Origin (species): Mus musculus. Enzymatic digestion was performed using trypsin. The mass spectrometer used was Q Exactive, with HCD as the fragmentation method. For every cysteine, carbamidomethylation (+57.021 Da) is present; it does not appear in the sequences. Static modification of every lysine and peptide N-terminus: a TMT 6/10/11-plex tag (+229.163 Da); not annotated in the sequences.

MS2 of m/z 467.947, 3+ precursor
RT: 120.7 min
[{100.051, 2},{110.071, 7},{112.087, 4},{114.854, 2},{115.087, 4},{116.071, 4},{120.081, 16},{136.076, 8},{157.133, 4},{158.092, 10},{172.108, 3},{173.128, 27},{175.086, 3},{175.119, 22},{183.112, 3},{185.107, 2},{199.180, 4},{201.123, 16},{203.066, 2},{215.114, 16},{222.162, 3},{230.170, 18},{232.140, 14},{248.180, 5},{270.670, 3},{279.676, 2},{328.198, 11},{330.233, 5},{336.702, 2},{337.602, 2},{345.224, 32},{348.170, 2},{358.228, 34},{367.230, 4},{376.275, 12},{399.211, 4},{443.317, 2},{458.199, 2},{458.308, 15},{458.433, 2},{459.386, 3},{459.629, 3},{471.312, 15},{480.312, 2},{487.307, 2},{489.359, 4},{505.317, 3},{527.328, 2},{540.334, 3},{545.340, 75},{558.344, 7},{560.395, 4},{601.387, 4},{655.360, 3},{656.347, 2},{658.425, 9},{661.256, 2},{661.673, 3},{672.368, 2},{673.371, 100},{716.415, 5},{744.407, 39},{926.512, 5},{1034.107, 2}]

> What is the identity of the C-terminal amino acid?
R = arginine.

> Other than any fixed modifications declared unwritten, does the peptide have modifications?
No modifications to list.

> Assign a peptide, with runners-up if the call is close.
QLSDAISIIGR
How sure: 99%

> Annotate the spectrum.
673.371 b4
545.340 y5
744.407 b5
358.228 b1
345.224 y3
173.128 LS-CO internal
175.119 y1
230.170 tag ion
201.123 LS internal
215.114 y2-NH3
471.312 b2
458.308 y4
232.140 y2
328.198 y3-NH3
158.092 y1-NH3
658.425 y6
558.344 b3
926.512 b7-H2O
330.233 a1
716.415 a5
112.087 immonium R-NH3
540.334 b3-H2O
655.360 b4-H2O
183.112 LS-H2O internal
443.317 a2
527.328 y5-H2O
203.066 SD internal
656.347 b4-NH3

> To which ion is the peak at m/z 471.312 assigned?
Identity of m/z 471.312: b2 - the first 2 residues (QL), charge 1+.

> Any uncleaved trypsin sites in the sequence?
None.

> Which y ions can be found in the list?
y1, y2, y3, y4, y5 and y6.